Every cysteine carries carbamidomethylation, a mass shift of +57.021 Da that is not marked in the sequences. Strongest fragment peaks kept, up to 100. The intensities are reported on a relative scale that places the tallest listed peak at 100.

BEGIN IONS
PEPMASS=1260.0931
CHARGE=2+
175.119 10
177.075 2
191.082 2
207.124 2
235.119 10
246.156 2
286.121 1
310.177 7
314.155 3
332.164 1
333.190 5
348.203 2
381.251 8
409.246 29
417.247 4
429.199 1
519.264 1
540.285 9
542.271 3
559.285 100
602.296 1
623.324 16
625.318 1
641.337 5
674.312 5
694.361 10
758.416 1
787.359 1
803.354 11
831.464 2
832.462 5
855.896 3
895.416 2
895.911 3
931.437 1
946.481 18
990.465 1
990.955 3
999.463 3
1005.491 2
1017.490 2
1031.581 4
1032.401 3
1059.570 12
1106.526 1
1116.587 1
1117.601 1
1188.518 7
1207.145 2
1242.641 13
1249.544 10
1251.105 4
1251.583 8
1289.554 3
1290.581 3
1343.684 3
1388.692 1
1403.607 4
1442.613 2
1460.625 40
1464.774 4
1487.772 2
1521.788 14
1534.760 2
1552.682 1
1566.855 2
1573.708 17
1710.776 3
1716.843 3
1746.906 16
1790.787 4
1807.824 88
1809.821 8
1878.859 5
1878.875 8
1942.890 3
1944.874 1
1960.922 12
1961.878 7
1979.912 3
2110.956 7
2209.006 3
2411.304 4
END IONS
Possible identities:
1. (pyro)-QVVVMTAPHIGNTGVNDEDPESAR: 0.99
Formula: C105H167N31O39S; Precursor error: -1.7 ppm; Explained intensity: 78%; Cleavages seen: 19 of 23; Protein match: Carbamoyl phosphate synthase small chain (carA3, A0ABY3ZBT9); Residues: 64-87; Species: Streptomyces rimosus; Precursor neutral mass: 2518.172 Da; Order not fixed by the main ion series: Q1-V3, N16-D17, P20-E21
Peak labels:
- 175.119: y1
- 246.156: y2
- 333.190: y3
- 559.285: y5
- 674.312: y6
- 803.354: y7
- 1188.518: y11
- 1289.554: y12
- 1403.607: y13
- 1460.625: y14
- 1573.708: y15
- 787.359: y15++
- 1710.776: y16
- 855.896: y16++
- 1807.824: y17
- 1878.859: y18
- 1979.912: y19
- 990.465: y19++
- 2110.956: y20
- 310.177: b3
- 409.246: b4
- 540.285: b5
- 641.337: b6
- 946.481: b9
- 1059.570: b10
- 1116.587: b11
- 1388.692: b14
- 1487.772: b15
- 1716.843: b17
- 1960.922: b19
- 1442.613: y14-H2O
- 1790.787: y17-NH3
- 895.416: y17-H2O++
- 895.911: y17-NH3++
- 1961.878: y19-H2O
- 623.324: b6-H2O
- 694.361: b7-H2O
- 1942.890: b19-H2O
- 381.251: a4
- 1251.105: prec-H2O++
- 1251.583: prec-NH3++
- 207.124: internal PH-CO
- 235.119: internal PH
- 314.155: internal VMT-H2O
- 332.164: internal VMT
- 348.203: internal PHI

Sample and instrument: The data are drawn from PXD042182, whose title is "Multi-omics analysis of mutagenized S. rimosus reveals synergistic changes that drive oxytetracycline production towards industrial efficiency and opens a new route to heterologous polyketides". The origin of the sample is Streptomyces rimosus subsp. rimosus. Conditions of this sample: material: cells. The enzyme used for digestion was trypsin. Run on Q Exactive HF. Fragment m/z values are singly charged equivalents where a charge could be assigned, and as recorded otherwise.